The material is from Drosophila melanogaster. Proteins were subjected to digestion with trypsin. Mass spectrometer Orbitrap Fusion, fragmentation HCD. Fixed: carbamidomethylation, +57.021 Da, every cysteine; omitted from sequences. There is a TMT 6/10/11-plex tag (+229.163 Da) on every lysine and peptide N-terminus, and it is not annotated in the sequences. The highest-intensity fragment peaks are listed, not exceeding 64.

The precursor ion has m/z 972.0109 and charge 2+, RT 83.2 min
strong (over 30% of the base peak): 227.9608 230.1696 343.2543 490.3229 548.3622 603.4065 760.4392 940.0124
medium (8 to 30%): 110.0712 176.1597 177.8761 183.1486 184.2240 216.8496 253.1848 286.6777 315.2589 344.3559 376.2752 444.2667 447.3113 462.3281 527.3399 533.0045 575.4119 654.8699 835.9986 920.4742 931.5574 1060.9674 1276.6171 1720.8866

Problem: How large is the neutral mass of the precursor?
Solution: The expression (m/z − 1.00728) × 2 evaluates to 1942.007 Da.

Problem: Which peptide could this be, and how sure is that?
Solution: LFLM[Oxidation]SWCPDTAK (99%)

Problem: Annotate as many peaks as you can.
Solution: 376.2752 = y(1)+; 447.3113 = y(2)+; 548.3622 = y(3)+; 760.4392 = y(5)+; 920.4742 = y(6)+; 343.2543 = b(1)+; 490.3229 = b(2)+; 603.4065 = b(3)+; 1276.6171 = y(9)-CH4SO+; 315.2589 = a(1)+; 462.3281 = a(2)+; 575.4119 = a(3)+; 940.0124 = precursor-CH4SO++; 230.1696 = intact tag

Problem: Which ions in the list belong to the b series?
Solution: b1, b2 and b3.

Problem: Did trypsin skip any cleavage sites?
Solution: Missed sites: 0.